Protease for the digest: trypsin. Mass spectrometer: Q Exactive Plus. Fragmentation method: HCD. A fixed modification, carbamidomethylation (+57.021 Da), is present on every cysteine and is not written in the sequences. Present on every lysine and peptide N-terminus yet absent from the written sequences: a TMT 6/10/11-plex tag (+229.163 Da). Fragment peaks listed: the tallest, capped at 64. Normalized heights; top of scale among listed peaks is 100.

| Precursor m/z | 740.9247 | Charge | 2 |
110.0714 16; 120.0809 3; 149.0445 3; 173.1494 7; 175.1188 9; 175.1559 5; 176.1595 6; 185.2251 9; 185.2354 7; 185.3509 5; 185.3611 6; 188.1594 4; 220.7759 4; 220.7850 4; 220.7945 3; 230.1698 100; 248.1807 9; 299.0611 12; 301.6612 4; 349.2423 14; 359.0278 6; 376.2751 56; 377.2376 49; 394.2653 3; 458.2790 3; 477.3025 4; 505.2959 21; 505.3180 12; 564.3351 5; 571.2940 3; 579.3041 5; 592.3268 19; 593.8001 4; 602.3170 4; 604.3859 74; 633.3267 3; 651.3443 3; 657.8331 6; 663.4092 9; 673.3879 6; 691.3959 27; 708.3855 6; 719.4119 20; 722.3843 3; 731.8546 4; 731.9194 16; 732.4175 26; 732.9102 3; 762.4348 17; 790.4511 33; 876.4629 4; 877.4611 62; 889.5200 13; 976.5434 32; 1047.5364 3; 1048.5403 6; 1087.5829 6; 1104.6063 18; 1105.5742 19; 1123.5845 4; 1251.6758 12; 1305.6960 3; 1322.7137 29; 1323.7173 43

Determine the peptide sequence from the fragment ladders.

The neutral mass is 1479.835 Da for the 2+ precursor at m/z 740.9247.

y ladder as read from the C-terminus, with water plus a proton (19.018) as the base:
y1 376.2751: +357.2573 = K(+229.16)
y2 505.3180: +129.0429 = E
y3 604.3859: +99.0679 = V
y4 719.4119: +115.0260 = D
y5 790.4511: +71.0392 = A
y6 889.5200: +99.0689 = V
y8 1104.6063: +215.0863 = perhaps N + T, or Q + S (order unknown)
Gap between the last y ion and the whole peptide (MH+): 376.24 = F with the terminal +229.16

b ions read from the N-terminal end; the starting point is a proton (1.007):
b1 377.2376: +376.2303 = F with the terminal +229.16
b2 505.2959: +128.0583 = Q
b3 592.3268: +87.0309 = S
b4 691.3959: +99.0691 = V
b5 762.4348: +71.0389 = A
b6 877.4611: +115.0263 = D
b8 1105.5742: +228.1131 = perhaps D + L/I, or E + V, or M + P (order unknown)
Remainder from the last b ion to MH+ minus water: 357.26 = K(+229.16)

The peptide comes out as FQSVADVEK, calculated mass 1479.834 Da.

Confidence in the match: 0.99
Marked peaks:
y1 376.2751
y2 505.3180
y3 604.3859
y4 719.4119
y5 790.4511
y6 889.5200
y8 1104.6063
b1 377.2376
b2 505.2959
b3 592.3268
b4 691.3959
b5 762.4348
b6 877.4611
b8 1105.5742
b4-H2O 673.3879
a1 349.2423
a2 477.3025
a3 564.3351
prec-H2O++ 731.9194
imm(F) 120.0809
cleaved tag 230.1698
prec-H2O++ iso1 732.4175